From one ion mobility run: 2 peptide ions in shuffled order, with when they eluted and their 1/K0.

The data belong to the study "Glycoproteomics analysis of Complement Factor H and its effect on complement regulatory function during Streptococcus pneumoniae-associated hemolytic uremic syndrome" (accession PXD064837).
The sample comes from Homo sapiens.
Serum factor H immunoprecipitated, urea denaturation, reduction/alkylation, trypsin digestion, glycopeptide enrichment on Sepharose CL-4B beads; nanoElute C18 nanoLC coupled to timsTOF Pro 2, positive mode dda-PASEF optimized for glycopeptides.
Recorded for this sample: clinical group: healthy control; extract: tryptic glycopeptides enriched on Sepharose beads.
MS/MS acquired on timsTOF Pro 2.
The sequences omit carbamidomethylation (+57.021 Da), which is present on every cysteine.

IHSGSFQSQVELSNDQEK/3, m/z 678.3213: 9.8 min, 1/K0 0.907
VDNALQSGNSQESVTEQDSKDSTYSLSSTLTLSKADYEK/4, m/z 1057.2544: 13.7 min, 1/K0 1.055